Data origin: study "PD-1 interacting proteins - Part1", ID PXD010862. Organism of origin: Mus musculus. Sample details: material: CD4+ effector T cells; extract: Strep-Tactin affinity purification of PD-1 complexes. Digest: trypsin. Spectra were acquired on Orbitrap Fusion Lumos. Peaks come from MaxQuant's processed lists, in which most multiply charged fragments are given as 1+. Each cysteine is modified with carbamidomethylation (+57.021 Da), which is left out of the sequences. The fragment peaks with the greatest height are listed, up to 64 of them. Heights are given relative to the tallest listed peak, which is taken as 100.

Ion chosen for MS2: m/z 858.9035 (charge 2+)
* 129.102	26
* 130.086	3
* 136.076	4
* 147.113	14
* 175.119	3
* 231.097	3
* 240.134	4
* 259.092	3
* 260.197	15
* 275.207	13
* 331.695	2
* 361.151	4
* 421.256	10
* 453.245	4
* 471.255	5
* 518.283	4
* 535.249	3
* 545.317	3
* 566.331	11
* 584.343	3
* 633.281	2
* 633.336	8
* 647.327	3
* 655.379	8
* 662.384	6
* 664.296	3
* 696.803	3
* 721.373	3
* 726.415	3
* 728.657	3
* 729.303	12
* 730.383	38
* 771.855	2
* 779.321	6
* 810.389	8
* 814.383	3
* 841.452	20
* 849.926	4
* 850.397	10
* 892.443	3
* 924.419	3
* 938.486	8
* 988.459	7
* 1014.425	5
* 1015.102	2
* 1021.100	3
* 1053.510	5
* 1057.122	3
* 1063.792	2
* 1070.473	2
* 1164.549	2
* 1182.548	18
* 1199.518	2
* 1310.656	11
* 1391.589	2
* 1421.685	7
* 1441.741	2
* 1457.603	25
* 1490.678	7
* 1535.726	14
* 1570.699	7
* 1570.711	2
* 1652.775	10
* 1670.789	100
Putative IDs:
  YS[Formyl]QKEDKYEEEIK, 70%
  [Formyl]-YSQKEDKYEEEIK, 20%
Neutral mass: 1715.792 Da
Interpreted peaks (best match):
129.102 y1-18
130.086 y1-17
136.076 immonium Y
147.113 y1
260.197 y2
518.283 y4
535.249 b4
647.327 y5
664.296 b5
729.303 b11^2
779.321 b6
810.389 y6
850.397 prec-17^2
938.486 y7
1053.510 y8
1070.473 b8
1164.549 y9-18
1182.548 y9
1199.518 b9
1310.656 y10
1421.685 y11-17
1457.603 b11
1535.726 y12-18
1570.699 b12